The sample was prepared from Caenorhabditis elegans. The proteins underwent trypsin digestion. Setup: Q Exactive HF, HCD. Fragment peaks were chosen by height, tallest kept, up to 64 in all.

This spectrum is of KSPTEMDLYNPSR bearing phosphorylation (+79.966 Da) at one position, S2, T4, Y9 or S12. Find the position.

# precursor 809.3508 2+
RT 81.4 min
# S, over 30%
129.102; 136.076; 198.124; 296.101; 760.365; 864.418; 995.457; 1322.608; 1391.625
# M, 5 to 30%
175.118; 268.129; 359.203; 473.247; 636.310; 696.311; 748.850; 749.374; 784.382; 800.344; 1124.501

Take b2 at 296.101 and y11 at 1322.608: this evidence fits S2 and not T4. The ions b2 at 296.101, y8 at 995.457 and y11 at 1322.608 fit S2 and not Y9. S2, not S12, is consistent with b2 at 296.101, y8 at 995.457 and y11 at 1322.608. The location is S2: KS(+79.97)PTEMDLYNPSR.

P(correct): 99%
Fragment assignments: {"y1 +R": 175.118, "y3 +PS": 359.203, "y4 +N": 473.247, "y5 +Y": 636.310, "y7 +DL": 864.418, "y8 +M": 995.457, "y9 +E": 1124.501, "y11 +PT": 1322.608, "b2 +KS(+79.97)": 296.101, "y12-H3PO4": 1391.625, "y12-H3PO4(2+)": 696.311, "b2-H3PO4": 198.124, "precursor-H3PO4(2+)": 760.365, "precursor-H2O(2+)": 800.344, "immonium Y": 136.076}